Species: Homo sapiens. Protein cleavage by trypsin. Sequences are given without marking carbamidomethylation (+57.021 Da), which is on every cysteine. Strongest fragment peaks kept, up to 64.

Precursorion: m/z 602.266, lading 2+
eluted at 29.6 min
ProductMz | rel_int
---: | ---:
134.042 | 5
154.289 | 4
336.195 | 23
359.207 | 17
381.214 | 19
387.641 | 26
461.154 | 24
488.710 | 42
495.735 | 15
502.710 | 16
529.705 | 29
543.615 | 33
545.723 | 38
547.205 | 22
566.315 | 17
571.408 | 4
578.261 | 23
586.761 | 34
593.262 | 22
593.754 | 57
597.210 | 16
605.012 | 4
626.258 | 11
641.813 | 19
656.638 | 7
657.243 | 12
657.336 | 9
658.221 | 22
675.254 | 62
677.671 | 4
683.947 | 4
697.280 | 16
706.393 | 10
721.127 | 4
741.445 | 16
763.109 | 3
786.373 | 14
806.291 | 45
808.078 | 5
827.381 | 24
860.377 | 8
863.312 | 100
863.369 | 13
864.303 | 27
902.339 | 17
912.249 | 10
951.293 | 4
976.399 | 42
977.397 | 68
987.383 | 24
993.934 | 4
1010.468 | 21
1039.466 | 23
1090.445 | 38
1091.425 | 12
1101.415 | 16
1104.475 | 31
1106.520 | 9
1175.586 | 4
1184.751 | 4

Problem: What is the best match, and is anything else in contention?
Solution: LNLGMQEY[Phospho]R
ID confidence: confident

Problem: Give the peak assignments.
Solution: 675.254 [y4] | 806.291 [y5] | 863.312 [y6] | 976.399 [y7] | 488.710 [y7²⁺] | 1090.445 [y8] | 545.723 [y8²⁺] | 657.336 [b6] | 786.373 [b7] | 657.243 [y4-H2O] | 658.221 [y4-NH3] | 381.214 [b4-NH3] | 593.262 [parent-H2O²⁺] | 593.754 [parent-NH3²⁺]

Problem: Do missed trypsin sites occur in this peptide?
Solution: Zero missed sites.

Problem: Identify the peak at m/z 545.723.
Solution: m/z 545.723, ion y8²⁺, the last 8 residues (NLGMQEYR), charge 2+.